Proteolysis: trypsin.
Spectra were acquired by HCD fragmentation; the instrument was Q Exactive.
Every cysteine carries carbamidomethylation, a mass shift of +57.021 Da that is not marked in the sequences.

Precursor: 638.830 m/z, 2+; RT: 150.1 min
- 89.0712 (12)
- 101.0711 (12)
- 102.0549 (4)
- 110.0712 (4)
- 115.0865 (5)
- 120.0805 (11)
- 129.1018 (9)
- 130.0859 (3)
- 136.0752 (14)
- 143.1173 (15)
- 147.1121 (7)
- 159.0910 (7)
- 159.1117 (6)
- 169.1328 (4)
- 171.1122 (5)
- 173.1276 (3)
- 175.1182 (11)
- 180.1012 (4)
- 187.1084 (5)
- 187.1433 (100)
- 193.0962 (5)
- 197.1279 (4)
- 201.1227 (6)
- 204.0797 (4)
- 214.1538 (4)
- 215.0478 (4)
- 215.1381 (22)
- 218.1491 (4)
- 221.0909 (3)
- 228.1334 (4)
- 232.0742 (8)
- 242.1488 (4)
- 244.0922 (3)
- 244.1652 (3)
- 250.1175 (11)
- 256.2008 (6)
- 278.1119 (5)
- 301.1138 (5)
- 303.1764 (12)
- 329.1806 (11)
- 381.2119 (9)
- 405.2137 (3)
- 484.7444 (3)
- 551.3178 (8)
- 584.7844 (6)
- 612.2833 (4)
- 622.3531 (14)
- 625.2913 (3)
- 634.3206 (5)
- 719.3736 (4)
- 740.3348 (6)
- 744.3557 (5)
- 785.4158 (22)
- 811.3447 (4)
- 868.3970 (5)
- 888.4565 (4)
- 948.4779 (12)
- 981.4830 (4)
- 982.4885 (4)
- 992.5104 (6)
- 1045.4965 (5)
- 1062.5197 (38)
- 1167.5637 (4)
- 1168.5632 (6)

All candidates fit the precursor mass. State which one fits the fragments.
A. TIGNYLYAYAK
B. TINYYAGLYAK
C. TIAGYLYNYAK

Answer: B
Looking at matched b and y ions, we get 5 for A, 10 for B and 5 for C.

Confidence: 99%
Peak assignments:
y1-H2O 129.1018
y1-NH3 130.0859
immonium Y 136.0752
internal-GL-CO 143.1173
y1 147.1121
internal-GL 171.1122
a2 187.1433
b2-H2O 197.1279
y2-NH3 201.1227
b2 215.1381
y2 218.1491
internal-IN 228.1334
internal-AGL 242.1488
internal-NY-CO 250.1175
internal-NY 278.1119
b3 329.1806
y3 381.2119
internal-YAGL 405.2137
y5 551.3178
y6 622.3531
y7 785.4158
y8 948.4779
y9-NH3 1045.4965
y9 1062.5197